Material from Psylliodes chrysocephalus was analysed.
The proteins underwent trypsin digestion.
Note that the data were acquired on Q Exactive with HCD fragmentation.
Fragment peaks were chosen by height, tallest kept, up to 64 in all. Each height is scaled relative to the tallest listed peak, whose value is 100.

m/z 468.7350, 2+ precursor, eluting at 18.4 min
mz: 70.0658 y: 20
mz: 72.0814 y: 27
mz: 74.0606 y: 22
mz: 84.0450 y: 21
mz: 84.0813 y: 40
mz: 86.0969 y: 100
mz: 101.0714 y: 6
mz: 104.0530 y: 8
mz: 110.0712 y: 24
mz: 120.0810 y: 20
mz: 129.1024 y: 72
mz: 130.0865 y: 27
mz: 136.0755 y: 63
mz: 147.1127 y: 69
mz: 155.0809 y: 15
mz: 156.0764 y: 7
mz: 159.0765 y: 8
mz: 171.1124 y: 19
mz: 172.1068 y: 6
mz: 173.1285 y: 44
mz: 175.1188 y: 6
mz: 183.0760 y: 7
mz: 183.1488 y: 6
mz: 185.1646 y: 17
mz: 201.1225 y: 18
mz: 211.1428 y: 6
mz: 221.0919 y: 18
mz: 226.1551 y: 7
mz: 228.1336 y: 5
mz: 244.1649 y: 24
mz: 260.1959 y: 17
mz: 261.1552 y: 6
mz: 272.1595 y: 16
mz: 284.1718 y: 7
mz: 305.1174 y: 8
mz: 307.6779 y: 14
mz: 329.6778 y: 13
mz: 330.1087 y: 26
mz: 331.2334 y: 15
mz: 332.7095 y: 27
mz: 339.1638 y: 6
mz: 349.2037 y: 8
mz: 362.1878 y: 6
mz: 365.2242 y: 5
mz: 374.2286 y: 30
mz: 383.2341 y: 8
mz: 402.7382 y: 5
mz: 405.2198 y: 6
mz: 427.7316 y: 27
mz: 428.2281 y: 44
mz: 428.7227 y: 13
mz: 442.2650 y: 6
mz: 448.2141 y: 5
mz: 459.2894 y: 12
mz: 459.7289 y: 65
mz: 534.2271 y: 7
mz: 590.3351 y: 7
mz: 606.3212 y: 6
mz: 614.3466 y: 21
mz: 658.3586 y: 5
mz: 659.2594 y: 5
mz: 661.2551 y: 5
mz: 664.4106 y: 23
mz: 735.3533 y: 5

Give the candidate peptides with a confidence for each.
QAM[Oxidation]MQALK
Confidence: high, 85%
Other possibilities: QAMM[Oxidation]QALK [very low, 10%]

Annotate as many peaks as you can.
imm Q-NH3 84.05, imm K-NH3 84.08, imm L/I 86.10, a1 101.07, imm M 104.05, y1-H2O 129.10, y1-NH3 130.09, y1 147.11, a2 172.11, b2-NH3 183.08, y2 260.20, b3-NH3 330.11, y3 331.23, y4-NH3 442.27, y4 459.29, parent-H2O++ 459.73, y5 590.34, b6-H2O 659.26

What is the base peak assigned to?
What appears at m/z 86.0969 is imm L/I, namely the immonium ion of leucine or isoleucine.